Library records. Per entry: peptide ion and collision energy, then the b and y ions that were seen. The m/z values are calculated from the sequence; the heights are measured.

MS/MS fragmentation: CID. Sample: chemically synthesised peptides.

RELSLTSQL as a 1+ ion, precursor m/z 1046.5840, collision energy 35
'347.193','13' [y3]
'399.235','58' [b3]
'448.240','30' [y4]
'486.267','132' [b4]
'561.324','11' [y5]
'599.351','160' [b5]
'648.356','47' [y6]
'700.399','104' [b6]
'761.440','37' [y7]
'787.431','402' [b7]
'890.483','13' [y8]
'915.489','999' [b8]

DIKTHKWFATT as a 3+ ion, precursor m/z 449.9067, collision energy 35
'120.066','1' [y1]
'179.110','3' [b3++]
'221.113','79' [y2]
'229.118','71' [b2]
'292.150','13' [y3]
'298.164','63' [b5++]
'357.213','21' [b3]
'362.211','48' [b6++]
'377.200','33' [y6++]
'455.251','26' [b7++]
'458.261','26' [b4]
'496.253','43' [y8++]
'528.785','163' [b8++]
'560.301','367' [y9++]
'564.303','355' [b9++]
'595.320','73' [b5]
'614.827','999' [b10++]
'616.843','50' [y10++]
'625.298','43' [y5]
'723.415','9' [b6]
'753.393','41' [y6]
'890.452','7' [y7]
'909.494','2' [b7]
'991.500','3' [y8]
'1056.562','1' [b8]

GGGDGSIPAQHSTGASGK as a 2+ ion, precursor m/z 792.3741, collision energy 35
'287.099','16' [b4]
'291.166','15' [y3]
'344.120','5' [b5]
'362.203','6' [y4]
'419.225','14' [y5]
'431.152','10' [b6]
'472.233','4' [y10++]
'520.760','70' [y11++]
'544.236','49' [b7]
'577.302','24' [y12++]
'583.265','2' [b13++]
'607.305','56' [y7]
'611.776','2' [b14++]
'620.818','14' [y13++]
'641.289','2' [b8]
'647.295','1' [b15++]
'649.328','209' [y14++]
'706.842','24' [y15++]
'712.326','6' [b9]
'719.321','7' [b17++]
'735.353','33' [y16++]
'744.363','78' [y8]
'763.863','4' [y17++]
'840.385','14' [b10]
'872.422','28' [y9]
'943.459','24' [y10]
'977.444','37' [b11]
'1040.512','999' [y11]
'1064.476','16' [b12]
'1153.596','44' [y12]
'1165.523','12' [b13]
'1222.545','6' [b14]
'1240.628','3' [y13]
'1293.582','24' [b15]
'1297.650','5' [y14]
'1380.614','9' [b16]
'1412.676','1' [y15]
'1437.635','4' [b17]

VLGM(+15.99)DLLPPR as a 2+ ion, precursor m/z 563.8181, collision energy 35
'175.119','16' [y1]
'213.160','18' [b2]
'270.181','7' [b3]
'272.172','17' [y2]
'369.224','999' [y3]
'417.217','24' [b4]
'429.231','5' [y7++]
'457.742','23' [y8++]
'482.309','88' [y4]
'514.284','61' [y9++]
'532.244','41' [b5]
'595.393','24' [y5]
'645.328','58' [b6]
'710.420','29' [y6]
'758.412','766' [b7]
'855.464','14' [b8]
'857.455','10' [y7]
'914.476','164' [y8]
'952.517','5' [b9]
'1027.560','2' [y9]

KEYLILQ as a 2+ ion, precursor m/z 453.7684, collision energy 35
'147.076','222' [y1]
'258.145','15' [b2]
'260.160','662' [y2]
'267.650','1' [b4++]
'324.192','3' [b5++]
'373.245','106' [y3]
'380.734','78' [b6++]
'421.208','46' [b3]
'486.329','40' [y4]
'534.292','164' [b4]
'647.376','999' [b5]
'649.392','47' [y5]
'760.460','767' [b6]
'778.435','3' [y6]

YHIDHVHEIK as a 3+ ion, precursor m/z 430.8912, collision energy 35
'147.113','49' [y1]
'195.123','1' [y3++]
'260.197','347' [y2]
'263.653','56' [y4++]
'265.124','1' [b4++]
'301.130','329' [b2]
'313.187','125' [y5++]
'333.653','72' [b5++]
'381.716','225' [y6++]
'383.188','88' [b6++]
'389.239','20' [y3]
'414.214','40' [b3]
'439.230','33' [y7++]
'451.717','102' [b7++]
'495.772','701' [y8++]
'516.238','999' [b8++]
'526.298','199' [y4]
'529.241','71' [b4]
'564.301','163' [y9++]
'572.780','164' [b9++]
'625.367','38' [y5]
'666.299','119' [b5]
'762.426','8' [y6]
'765.368','26' [b6]
'877.453','8' [y7]
'902.427','1' [b7]
'1031.469','1' [b8]

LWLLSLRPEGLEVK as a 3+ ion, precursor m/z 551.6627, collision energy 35
'188.116','3' [y3++]
'246.181','18' [y2]
'273.168','11' [y5++]
'300.171','185' [b2]
'375.224','1' [y3]
'386.216','5' [y7++]
'413.255','61' [b3]
'441.782','33' [b7++]
'464.267','15' [y8++]
'488.308','5' [y4]
'490.308','2' [b8++]
'520.809','31' [y9++]
'526.339','30' [b4]
'545.329','3' [y5]
'554.829','1' [b9++]
'564.325','87' [y10++]
'583.340','10' [b10++]
'613.371','7' [b5]
'620.867','290' [y11++]
'639.882','4' [b11++]
'674.372','2' [y6]
'677.409','999' [y12++]
'704.403','24' [b12++]
'726.455','6' [b6]
'753.938','4' [b13++]
'770.448','80' [y13++]
'771.425','65' [y7]
'882.556','8' [b7]
'927.526','1' [y8]
'979.609','1' [b8]
'1108.651','5' [b9]
'1127.642','1' [y10]
'1407.799','1' [b12]

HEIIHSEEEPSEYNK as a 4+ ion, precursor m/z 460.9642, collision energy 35
'131.081','2' [y2++]
'134.058','1' [b2++]
'147.113','39' [y1]
'190.600','5' [b3++]
'212.613','6' [y3++]
'247.142','10' [b4++]
'261.156','79' [y2]
'267.109','34' [b2]
'277.134','38' [y4++]
'315.672','210' [b5++]
'320.650','13' [y5++]
'325.823','22' [b8+++]
'359.188','72' [b6++]
'368.837','17' [b9+++]
'369.177','463' [y6++]
'380.193','49' [b3]
'401.188','33' [b10+++]
'424.219','498' [y3]
'433.698','97' [y7++]
'450.193','57' [y11+++]
'473.213','60' [b12+++]
'487.888','290' [y12+++]
'488.230','290' [b8++]
'493.277','122' [b4]
'498.219','7' [y8++]
'525.583','17' [y13+++]
'527.567','22' [b13+++]
'552.751','692' [b9++]
'553.262','999' [y4]
'562.741','56' [y9++]
'565.581','49' [b14+++]
'568.597','29' [y14+++]
'601.278','134' [b10++]
'606.257','248' [y10++]
'630.336','37' [b5]
'640.294','73' [y5]
'644.794','57' [b11++]
'709.315','38' [b12++]
'717.368','8' [b6]
'731.328','9' [y12++]
'737.346','52' [y6]
'787.870','4' [y13++]
'846.410','7' [b7]
'852.392','1' [y14++]
'866.389','2' [y7]
'975.453','2' [b8]
'1104.496','8' [b9]

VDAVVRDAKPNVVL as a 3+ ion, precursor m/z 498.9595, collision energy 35
'215.103','35' [b2]
'231.170','23' [y2]
'286.140','15' [b3]
'320.692','5' [b6++]
'330.239','1' [y3]
'370.737','1' [y7++]
'378.206','3' [b7++]
'385.208','31' [b4]
'413.725','5' [b8++]
'428.250','5' [y8++]
'444.282','1' [y4]
'477.772','26' [b9++]
'484.277','26' [b5]
'506.301','4' [y9++]
'541.334','6' [y5]
'555.835','45' [y10++]
'583.320','38' [b11++]
'605.369','40' [y11++]
'632.854','857' [b12++]
'640.888','291' [y12++]
'669.429','7' [y6]
'682.388','999' [b13++]
'698.401','83' [y13++]
'740.466','3' [y7]
'755.405','5' [b7]
'826.442','61' [b8]
'855.493','4' [y8]
'1051.589','1' [b10]
'1165.632','1' [b11]

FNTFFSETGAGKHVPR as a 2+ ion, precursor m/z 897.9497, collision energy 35
'262.119','25' [b2]
'272.172','236' [y2]
'363.166','81' [b3]
'371.240','203' [y3]
'411.241','10' [y8++]
'461.764','27' [y9++]
'508.299','500' [y4]
'510.235','43' [b4]
'526.286','15' [y10++]
'569.802','59' [y11++]
'636.394','130' [y5]
'643.336','133' [y12++]
'644.304','42' [b12++]
'657.303','29' [b5]
'693.415','451' [y6]
'716.870','279' [y13++]
'744.335','16' [b6]
'762.367','20' [b14++]
'764.453','203' [y7]
'767.394','440' [y14++]
'821.474','614' [y8]
'824.416','96' [y15++]
'873.378','32' [b7]
'922.522','758' [y9]
'974.425','22' [b8]
'1031.447','18' [b9]
'1051.564','330' [y10]
'1102.484','55' [b10]
'1138.596','999' [y11]
'1159.505','28' [b11]
'1285.665','590' [y12]
'1287.600','93' [b12]
'1424.659','20' [b13]
'1432.733','118' [y13]
'1523.728','618' [b14]
'1533.781','47' [y14]
'1620.781','30' [b15]
'1647.824','1' [y15]